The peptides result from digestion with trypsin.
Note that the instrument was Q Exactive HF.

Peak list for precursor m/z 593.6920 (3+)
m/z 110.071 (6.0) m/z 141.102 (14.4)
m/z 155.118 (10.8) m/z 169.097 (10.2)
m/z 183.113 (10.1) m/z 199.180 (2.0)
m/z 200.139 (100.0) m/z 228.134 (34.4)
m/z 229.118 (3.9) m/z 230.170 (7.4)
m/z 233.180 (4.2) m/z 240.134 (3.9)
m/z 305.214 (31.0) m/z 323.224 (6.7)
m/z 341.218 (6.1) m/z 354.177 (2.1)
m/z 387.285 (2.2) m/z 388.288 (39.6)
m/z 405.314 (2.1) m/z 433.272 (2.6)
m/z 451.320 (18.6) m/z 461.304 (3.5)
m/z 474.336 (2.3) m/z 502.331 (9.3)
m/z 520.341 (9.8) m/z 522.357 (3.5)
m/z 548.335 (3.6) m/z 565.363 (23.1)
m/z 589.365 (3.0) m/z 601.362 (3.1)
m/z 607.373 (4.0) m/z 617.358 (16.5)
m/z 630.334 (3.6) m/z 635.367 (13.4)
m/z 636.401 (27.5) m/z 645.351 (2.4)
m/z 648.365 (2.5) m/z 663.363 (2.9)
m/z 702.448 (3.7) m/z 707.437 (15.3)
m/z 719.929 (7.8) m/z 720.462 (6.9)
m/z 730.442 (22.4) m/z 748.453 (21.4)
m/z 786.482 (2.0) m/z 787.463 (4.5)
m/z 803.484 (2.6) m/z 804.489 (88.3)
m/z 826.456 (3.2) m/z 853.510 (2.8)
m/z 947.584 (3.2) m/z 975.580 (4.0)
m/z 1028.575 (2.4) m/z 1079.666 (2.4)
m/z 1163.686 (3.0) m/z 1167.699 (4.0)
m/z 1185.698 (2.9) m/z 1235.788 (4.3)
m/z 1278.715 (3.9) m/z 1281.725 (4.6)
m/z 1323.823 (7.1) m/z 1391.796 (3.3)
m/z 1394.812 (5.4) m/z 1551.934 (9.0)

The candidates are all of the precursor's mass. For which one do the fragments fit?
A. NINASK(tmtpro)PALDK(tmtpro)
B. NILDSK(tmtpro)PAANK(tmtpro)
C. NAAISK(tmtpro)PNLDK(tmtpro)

The answer is NILDSK(tmtpro)PAANK(tmtpro), option B.

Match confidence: 0.99
Matched peaks:
m/z 141.10: int(PA-CO)
m/z 169.10: int(PA)
m/z 200.14: a2
m/z 228.13: b2
m/z 229.12: int(LD)
m/z 240.13: int(PAA)
m/z 305.21: intact tag
m/z 341.22: b3
m/z 354.18: int(PAAN)
m/z 451.32: y1
m/z 502.33: int(SK(tmtpro)-H2O)
m/z 520.34: int(SK(tmtpro))
m/z 548.34: y2-NH3
m/z 565.36: y2
m/z 617.36: int(DSK(tmtpro)-H2O)
m/z 635.37: int(DSK(tmtpro))
m/z 636.40: y3
m/z 707.44: y4
m/z 719.93: y8 2+
m/z 748.45: int(LDSK(tmtpro))
m/z 787.46: y5-NH3
m/z 804.49: y5
m/z 947.58: a6
m/z 975.58: b6
m/z 1323.82: y7
m/z 1551.93: y9